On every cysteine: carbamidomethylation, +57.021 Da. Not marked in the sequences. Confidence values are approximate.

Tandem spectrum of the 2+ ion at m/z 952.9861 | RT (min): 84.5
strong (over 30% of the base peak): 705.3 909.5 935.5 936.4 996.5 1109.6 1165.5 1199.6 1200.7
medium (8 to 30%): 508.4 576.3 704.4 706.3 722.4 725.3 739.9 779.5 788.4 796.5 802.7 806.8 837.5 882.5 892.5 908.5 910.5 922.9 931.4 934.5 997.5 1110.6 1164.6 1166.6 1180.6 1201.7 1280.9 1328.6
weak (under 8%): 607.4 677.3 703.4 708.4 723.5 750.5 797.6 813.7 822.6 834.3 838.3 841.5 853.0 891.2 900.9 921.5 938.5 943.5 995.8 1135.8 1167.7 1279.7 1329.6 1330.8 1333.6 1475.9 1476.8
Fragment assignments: 708.4 -> b7-NH3, 725.3 -> b7, 779.5 -> b8-NH3, 796.5 -> b8, 797.6 -> b8 iso1, 892.5 -> b9-NH3, 909.5 -> b9, 910.5 -> b9 iso1, 996.5 -> y10, 997.5 -> y10 iso1, 1109.6 -> y11, 1110.6 -> y11 iso1, 1180.6 -> y12, 1333.6 -> b13
Call: NPETGLLALPEPTEAGPAQ
Chance of being right: 80%
Precursor neutral mass: 1903.958 Da

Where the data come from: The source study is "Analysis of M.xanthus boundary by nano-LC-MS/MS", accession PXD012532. Sampled organism(s): Myxococcus xanthus DK 1622. Colony cells at interaction zone scraped from CTT agar, sonicated in PBS, reduced/alkylated, filter desalted, trypsin in-solution digest, ZipTip C18; nano-LC C18 (Reprosil) 120 min gradient, LTQ Orbitrap Velos Pro, DDA top10 CID. Recorded for this sample: strain: DK1622; material: colony cells from interaction zone; medium: CTT agar (1.5%); pairing: wild type with wild type (non-boundary); genotype: wild type. Digested with trypsin. Which instrument and fragmentation? LTQ Orbitrap Velos and CID. Fragment tolerance: 0.5 m/z.